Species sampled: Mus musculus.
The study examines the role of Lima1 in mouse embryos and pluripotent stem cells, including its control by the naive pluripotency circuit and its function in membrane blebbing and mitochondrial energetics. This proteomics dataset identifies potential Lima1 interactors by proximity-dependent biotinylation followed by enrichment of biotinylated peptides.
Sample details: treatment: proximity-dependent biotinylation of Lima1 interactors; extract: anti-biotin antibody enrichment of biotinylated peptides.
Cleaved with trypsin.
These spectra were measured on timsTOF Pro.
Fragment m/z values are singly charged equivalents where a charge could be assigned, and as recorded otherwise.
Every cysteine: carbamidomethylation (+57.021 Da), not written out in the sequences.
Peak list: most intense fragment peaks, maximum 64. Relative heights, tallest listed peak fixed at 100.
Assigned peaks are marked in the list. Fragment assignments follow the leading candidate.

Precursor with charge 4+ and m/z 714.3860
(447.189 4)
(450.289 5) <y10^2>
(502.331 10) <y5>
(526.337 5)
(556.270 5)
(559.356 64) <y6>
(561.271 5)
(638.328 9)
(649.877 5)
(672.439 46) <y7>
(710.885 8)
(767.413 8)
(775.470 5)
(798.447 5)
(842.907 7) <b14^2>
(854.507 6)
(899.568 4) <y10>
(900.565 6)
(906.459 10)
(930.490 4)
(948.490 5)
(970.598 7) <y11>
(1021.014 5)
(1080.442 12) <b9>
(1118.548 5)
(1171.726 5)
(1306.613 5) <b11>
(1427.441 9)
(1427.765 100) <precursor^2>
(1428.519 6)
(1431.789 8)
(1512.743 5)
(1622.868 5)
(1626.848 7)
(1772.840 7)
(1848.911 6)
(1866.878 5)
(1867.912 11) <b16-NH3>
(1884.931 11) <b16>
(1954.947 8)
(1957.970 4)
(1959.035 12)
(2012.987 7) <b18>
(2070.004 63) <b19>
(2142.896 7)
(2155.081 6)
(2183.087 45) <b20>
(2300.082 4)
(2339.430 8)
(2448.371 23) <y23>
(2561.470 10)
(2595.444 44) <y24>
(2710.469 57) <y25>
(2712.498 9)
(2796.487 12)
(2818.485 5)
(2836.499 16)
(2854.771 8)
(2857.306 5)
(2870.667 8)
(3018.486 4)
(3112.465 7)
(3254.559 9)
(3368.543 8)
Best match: GSDFDCELRLLIHQSLAGGIIGVKGAK
Match probability: 0.99
Modifications: only the fixed ones
Cleavages seen: 13 of 26
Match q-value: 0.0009
Protein match: Heterogeneous nuclear ribonucleoprotein K (Hnrnpk, P61979)
Protein positions: 140-166
Precursor neutral mass: 2853.515 Da
Order taken from the database: G1-S2, D5-R9, I12-Q14, S15-L16, V23-K27